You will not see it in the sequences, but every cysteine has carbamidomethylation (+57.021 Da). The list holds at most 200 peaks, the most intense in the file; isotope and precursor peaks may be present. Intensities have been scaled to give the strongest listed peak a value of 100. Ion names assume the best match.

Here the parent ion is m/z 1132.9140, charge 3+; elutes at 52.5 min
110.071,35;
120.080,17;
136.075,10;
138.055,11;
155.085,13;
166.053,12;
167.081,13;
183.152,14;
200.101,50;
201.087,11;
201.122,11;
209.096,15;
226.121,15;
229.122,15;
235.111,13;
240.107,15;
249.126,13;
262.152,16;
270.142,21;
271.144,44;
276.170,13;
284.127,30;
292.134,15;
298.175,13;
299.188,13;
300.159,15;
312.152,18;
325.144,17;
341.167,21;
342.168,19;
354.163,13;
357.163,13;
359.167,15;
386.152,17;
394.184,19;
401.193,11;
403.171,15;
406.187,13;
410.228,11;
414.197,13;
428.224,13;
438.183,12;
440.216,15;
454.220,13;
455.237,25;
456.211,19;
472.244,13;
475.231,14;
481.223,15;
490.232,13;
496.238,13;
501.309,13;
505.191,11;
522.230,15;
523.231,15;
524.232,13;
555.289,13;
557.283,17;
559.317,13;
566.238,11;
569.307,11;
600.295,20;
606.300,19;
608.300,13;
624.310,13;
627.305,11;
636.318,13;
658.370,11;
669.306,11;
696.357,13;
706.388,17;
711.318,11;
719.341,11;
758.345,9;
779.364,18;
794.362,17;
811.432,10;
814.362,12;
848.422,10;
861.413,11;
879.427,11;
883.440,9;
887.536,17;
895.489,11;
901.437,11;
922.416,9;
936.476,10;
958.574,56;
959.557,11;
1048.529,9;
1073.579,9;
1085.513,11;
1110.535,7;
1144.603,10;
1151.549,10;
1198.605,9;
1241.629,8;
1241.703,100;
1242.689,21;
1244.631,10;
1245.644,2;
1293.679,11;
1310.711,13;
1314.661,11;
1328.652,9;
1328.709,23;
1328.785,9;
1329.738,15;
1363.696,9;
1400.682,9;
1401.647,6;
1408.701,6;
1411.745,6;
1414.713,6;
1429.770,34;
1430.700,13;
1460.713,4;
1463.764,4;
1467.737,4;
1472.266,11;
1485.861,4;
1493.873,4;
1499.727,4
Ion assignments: 501.309 = y5, 887.536 = y9, 958.574 = y10 +A, 1073.579 = y11 +D, 1241.703 = y13 +PA, 1328.709 = y14 +S, 1429.770 = y15 +T, 1363.696 = y27(2+), 200.101 = b2 +AQ, 271.144 = b3 +A, 1310.711 = y14-H2O, 1411.745 = y15-H2O, 706.388 = y15-H2O(2+), 284.127 = internal PAD, 394.184 = internal QGHA, 110.071 = imm. H, 136.075 = imm. Y
Likeliest peptide: AQAALDTVSALEQGHAQYLTSPADASSLVAALAR [90%]
Mods: none; Elemental formula: C146H238N42O51; Calculated mass: 3395.7321 Da; Precursor mass error: -3.5 ppm; Cleavages seen: 10 of 33; Protein match: Huntingtin-interacting protein 1-related protein (Q6X276); Location: 661-694; Order not fixed by the main ion series: A1-Q2, A4-T7, V8-L19, P22-A23, S26-V29, A30-R34

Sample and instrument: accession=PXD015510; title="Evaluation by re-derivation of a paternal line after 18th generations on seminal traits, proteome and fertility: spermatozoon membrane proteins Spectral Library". The sample is from Oryctolagus cuniculus cuniculus. The study asks whether 18 generations of selection for daily growth in a paternal rabbit line changed seminal traits, seminal plasma and sperm proteome, and fertility, comparing two groups re-derived from vitrified embryos. This dataset is the spectral library for spermatozoon membrane proteins, built from a pool of all membrane samples. For digestion, trypsin was used. Instrument | TripleTOF 5600.